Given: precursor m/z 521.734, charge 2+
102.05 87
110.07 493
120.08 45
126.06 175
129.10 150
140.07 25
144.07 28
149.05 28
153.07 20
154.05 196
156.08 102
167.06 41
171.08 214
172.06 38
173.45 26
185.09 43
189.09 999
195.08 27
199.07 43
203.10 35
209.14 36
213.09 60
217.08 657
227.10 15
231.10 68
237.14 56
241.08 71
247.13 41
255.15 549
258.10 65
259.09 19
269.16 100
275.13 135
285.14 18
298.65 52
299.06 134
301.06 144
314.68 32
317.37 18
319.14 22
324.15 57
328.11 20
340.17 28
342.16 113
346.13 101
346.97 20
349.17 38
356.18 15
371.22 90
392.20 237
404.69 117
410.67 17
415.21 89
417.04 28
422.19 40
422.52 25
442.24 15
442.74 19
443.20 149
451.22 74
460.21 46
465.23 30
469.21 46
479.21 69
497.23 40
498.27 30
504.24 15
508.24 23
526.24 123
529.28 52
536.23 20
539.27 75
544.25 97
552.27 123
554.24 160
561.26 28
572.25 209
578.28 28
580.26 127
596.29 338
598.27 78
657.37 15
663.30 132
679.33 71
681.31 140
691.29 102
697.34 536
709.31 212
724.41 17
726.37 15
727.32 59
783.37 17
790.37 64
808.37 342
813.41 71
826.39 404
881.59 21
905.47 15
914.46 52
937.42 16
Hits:
- DTETVYSEV (near certain)
Mods: none
Explained intensity: 41%
Bond coverage: 6 of 8
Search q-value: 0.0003
Source protein: Platelet endothelial cell adhesion molecule (PECAM1, P16284)
Protein's organism: Homo sapiens
Measured neutral mass: 1041.453 Da
Residues whose order the peaks leave open: D1-T2, E8-V9
Annotation: 189.09 = a2 | 217.08 = b2 | 697.34 = y6 | 826.39 = y7 | 808.37 = y7-H2O | 596.29 = y5 | 709.31 = b6 | 681.31 = a6 | 691.29 = b6-H2O | 346.13 = b3 | 102.05 = immonium E | 451.22 = TVYS internal | 679.33 = y6-H2O | 479.21 = y4-H2O | 199.07 = b2-H2O | 247.13 = y2 | 497.23 = y4 | 578.28 = y5-H2O | 328.11 = b3-H2O

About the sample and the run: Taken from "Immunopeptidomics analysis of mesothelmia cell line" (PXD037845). The sample material stems from Homo sapiens. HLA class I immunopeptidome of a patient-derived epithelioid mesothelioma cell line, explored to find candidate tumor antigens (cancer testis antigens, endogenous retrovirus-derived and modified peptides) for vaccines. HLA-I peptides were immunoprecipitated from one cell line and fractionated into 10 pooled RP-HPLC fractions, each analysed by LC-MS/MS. No protease digestion was performed before the peptides were measured. Tandem mass spectra were obtained on Orbitrap Fusion.